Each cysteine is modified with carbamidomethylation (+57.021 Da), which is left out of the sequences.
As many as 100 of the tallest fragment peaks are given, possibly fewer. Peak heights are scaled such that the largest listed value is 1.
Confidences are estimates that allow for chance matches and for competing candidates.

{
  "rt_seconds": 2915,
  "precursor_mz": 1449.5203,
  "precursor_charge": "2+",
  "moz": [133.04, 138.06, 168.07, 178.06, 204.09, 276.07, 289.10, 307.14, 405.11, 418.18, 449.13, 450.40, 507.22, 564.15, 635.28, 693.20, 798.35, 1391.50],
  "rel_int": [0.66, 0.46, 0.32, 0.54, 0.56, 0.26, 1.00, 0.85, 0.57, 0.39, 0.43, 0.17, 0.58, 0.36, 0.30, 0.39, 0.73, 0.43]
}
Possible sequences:
1) CQCDELCSYYQSCCADYQAECK, 0.90
Theoretical neutral mass: 2897.0166 Da
Precursor mass error: +3.3 ppm
Cleavages seen: 9 of 21
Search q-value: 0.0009
Protein: Vitronectin (VTN, F6V881)
Protein positions: 38-59
Species: Equus caballus
Precursor neutral mass: 2897.026 Da
Order not shown by the fragments: C1-Q2, L6-Q11, S12-D16, A19-E20, C21-K22
Ions assigned: 133.04 a1, 276.07 int CD, 289.10 b2, 307.14 y2, 405.11 int CDE, 418.18 y3-H2O, 449.13 b3, 507.22 y4, 564.15 b4, 635.28 y5, 693.20 b5, 798.35 y6, 1391.50 y11

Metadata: The sample was prepared from Equus caballus. Sample conditions: material: synovial fluid; extract: ProteoMiner depleted. Protease for the digest: trypsin. Acquisition instrument: Q Exactive.